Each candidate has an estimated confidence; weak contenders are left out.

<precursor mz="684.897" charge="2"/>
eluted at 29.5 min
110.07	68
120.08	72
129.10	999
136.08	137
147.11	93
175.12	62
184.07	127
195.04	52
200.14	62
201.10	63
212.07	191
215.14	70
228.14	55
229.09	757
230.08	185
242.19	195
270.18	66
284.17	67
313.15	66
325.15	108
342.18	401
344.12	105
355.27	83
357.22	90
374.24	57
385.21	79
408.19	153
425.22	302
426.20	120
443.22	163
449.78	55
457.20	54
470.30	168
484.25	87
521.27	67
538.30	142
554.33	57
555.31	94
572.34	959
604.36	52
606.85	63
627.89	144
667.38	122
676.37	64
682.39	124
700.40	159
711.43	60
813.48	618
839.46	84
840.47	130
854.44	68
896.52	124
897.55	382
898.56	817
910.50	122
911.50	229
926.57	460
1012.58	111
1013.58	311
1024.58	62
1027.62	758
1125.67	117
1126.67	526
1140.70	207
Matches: {"NNLTILQPTNLK": "99%"}
Calculated mass: 1367.7773 Da; Explained intensity: 58%; Bonds covered: 8 of 11; Organism: Cellulophaga lytica; Precursor neutral mass: 1367.779 Da; Order not fixed by the main ion series: P8-T9, N10-L11
Annotation: 129.10: y1-H2O | 147.11: y1 | 200.14: internal-NL-CO | 201.10: a2 | 212.07: b2-NH3 | 215.14: internal-LT | 228.14: internal-NL | 229.09: b2 | 242.19: y2-H2O | 313.15: internal-PTN | 325.15: b3-NH3 | 342.18: b3 | 357.22: y3-NH3 | 374.24: y3 | 425.22: b4-H2O | 426.20: b4-NH3 | 443.22: b4 | 538.30: b5-H2O | 554.33: y5-H2O | 555.31: y5-NH3 | 572.34: y5 | 682.39: y6-H2O | 700.40: y6 | 813.48: y7 | 926.57: y8 | 1027.62: y9 | 1140.70: y10

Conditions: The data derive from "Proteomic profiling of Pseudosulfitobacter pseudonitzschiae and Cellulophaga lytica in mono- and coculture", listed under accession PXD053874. Species in the dataset: Cellulophaga lytica and Pseudosulfitobacter pseudonitzschiae. Sample details: material: cells from agar colonies; medium: RMAR agar (1.2% agar). Peptides were generated by digestion with trypsin. Instrument: Orbitrap Exploris 480 (fragmentation by HCD).